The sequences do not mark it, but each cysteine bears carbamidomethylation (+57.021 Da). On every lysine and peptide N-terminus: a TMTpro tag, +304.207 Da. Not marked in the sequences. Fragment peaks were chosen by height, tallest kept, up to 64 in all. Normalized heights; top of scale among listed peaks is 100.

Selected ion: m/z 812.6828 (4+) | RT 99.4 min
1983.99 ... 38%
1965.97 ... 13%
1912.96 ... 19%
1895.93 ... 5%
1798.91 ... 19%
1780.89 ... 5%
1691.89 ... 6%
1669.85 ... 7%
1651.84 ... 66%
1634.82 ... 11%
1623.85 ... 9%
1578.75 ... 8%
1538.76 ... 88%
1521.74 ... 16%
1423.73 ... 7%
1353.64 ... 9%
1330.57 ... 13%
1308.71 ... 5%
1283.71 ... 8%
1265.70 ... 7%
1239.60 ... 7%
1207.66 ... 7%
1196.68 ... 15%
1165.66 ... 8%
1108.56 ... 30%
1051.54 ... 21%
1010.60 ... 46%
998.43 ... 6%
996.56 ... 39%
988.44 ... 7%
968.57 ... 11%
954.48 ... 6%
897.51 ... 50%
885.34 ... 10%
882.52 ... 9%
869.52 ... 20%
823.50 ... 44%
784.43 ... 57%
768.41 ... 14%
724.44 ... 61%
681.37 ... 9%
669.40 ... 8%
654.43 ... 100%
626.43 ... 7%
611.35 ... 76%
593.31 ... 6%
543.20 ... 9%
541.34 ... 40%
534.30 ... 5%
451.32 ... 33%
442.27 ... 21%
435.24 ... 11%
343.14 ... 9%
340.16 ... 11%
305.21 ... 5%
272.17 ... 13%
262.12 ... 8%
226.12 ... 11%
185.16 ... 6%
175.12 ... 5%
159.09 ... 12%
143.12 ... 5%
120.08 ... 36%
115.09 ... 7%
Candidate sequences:
* HVIPMNPNTDDLFNAVGDGIVLCK | 99%
Mods: only the fixed ones | Chemical formula: C131[13C]14H233N33[15N]4O42S2 | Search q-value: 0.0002 | Species: Rattus norvegicus | Observed mass: 3246.702 Da
Explained peaks:
1983.99 ... 38% b15
1965.97 ... 13% b15-H2O
1912.96 ... 19% b14
1895.93 ... 5% b14-NH3
1798.91 ... 19% b13
1780.89 ... 5% b13-H2O
1691.89 ... 6% ?
1669.85 ... 7% ?
1651.84 ... 66% b12
1634.82 ... 11% b12-NH3
1623.85 ... 9% a12
1578.75 ... 8% ?
1538.76 ... 88% b11
1521.74 ... 16% b11-NH3
1423.73 ... 7% b10
1353.64 ... 9% ?
1330.57 ... 13% ?
1308.71 ... 5% b9
1283.71 ... 8% ?
1265.70 ... 7% ?
1239.60 ... 7% ?
1207.66 ... 7% b8
1196.68 ... 15% ?
1165.66 ... 8% y8
1108.56 ... 30% ?
1051.54 ... 21% ?
1010.60 ... 46% ?
998.43 ... 6% ?
996.56 ... 39% b6
988.44 ... 7% ?
968.57 ... 11% a6
954.48 ... 6% ?
897.51 ... 50% ?
885.34 ... 10% ?
882.52 ... 9% b5
869.52 ... 20% ?
823.50 ... 44% y4
784.43 ... 57% ?
768.41 ... 14% ?
724.44 ... 61% y3
681.37 ... 9% ?
669.40 ... 8% ?
654.43 ... 100% b3
626.43 ... 7% a3
611.35 ... 76% y2
593.31 ... 6% ?
543.20 ... 9% internal PNTDD
541.34 ... 40% b2
534.30 ... 5% ?
451.32 ... 33% y1
442.27 ... 21% b1
435.24 ... 11% ?
343.14 ... 9% internal PMN
340.16 ... 11% ?
305.21 ... 5% cleaved tag
272.17 ... 13% ?
262.12 ... 8% internal FN
226.12 ... 11% ?
185.16 ... 6% ?
175.12 ... 5% ?
159.09 ... 12% ?
143.12 ... 5% ?
120.08 ... 36% immonium F
115.09 ... 7% ?

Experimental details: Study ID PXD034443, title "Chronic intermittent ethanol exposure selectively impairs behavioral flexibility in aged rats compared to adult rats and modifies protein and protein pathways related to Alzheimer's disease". The sample comes from Rattus norvegicus. The sample: material: hippocampus; time: young adult (8 weeks old at start); tmt mix: ethanol gavage and water gavage rats; fraction: 6. Digestion: trypsin. Acquisition was done on Q Exactive HF.